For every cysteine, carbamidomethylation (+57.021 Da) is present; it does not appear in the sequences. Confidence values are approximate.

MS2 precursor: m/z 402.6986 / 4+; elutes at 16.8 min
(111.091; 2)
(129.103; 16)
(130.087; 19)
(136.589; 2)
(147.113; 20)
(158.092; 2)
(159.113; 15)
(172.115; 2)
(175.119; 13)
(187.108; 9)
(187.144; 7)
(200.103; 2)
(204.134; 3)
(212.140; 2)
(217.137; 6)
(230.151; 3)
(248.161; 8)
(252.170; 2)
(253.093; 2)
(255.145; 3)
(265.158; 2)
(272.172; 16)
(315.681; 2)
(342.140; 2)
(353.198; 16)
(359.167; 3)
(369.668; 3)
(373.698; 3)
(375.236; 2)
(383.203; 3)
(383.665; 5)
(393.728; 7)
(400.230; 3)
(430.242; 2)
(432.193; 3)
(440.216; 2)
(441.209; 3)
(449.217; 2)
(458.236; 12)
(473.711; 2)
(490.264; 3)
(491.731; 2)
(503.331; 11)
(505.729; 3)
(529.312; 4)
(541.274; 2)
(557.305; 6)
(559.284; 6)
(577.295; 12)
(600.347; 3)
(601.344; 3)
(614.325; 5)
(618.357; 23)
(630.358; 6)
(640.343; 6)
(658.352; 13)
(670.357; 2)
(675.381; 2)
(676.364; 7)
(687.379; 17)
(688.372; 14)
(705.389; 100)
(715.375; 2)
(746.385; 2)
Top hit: MLHDNRNEPTQPR
Estimated confidence: 0.90
Modifications: none
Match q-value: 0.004
Taxon: Homo sapiens
Peak identities:
(111.091; 2) unassigned
(129.103; 16) unassigned
(130.087; 19) unassigned
(136.589; 2) y2 2+
(147.113; 20) unassigned
(158.092; 2) y1-NH3
(159.113; 15) unassigned
(172.115; 2) unassigned
(175.119; 13) y1
(187.108; 9) unassigned
(187.144; 7) unassigned
(200.103; 2) unassigned
(204.134; 3) unassigned
(212.140; 2) unassigned
(217.137; 6) a2
(230.151; 3) unassigned
(248.161; 8) unassigned
(252.170; 2) unassigned
(253.093; 2) unassigned
(255.145; 3) y2-NH3
(265.158; 2) unassigned
(272.172; 16) y2
(315.681; 2) unassigned
(342.140; 2) unassigned
(353.198; 16) unassigned
(359.167; 3) unassigned
(369.668; 3) unassigned
(373.698; 3) unassigned
(375.236; 2) unassigned
(383.203; 3) y3-NH3
(383.665; 5) unassigned
(393.728; 7) unassigned
(400.230; 3) y3
(430.242; 2) unassigned
(432.193; 3) unassigned
(440.216; 2) unassigned
(441.209; 3) b7 2+
(449.217; 2) unassigned
(458.236; 12) unassigned
(473.711; 2) unassigned
(490.264; 3) y8-H2O 2+
(491.731; 2) unassigned
(503.331; 11) unassigned
(505.729; 3) b8 2+
(529.312; 4) unassigned
(541.274; 2) unassigned
(557.305; 6) unassigned
(559.284; 6) unassigned
(577.295; 12) unassigned
(600.347; 3) unassigned
(601.344; 3) unassigned
(614.325; 5) unassigned
(618.357; 23) unassigned
(630.358; 6) unassigned
(640.343; 6) unassigned
(658.352; 13) unassigned
(670.357; 2) unassigned
(675.381; 2) unassigned
(676.364; 7) unassigned
(687.379; 17) unassigned
(688.372; 14) unassigned
(705.389; 100) unassigned
(715.375; 2) unassigned
(746.385; 2) unassigned

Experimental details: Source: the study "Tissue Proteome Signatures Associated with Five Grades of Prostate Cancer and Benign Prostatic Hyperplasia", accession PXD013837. The sample is from Homo sapiens. Experimental condition: material: prostate tissue; clinical group: benign prostatic hyperplasia. Proteolysis: trypsin. Spectra were recorded on Q Exactive using HCD fragmentation.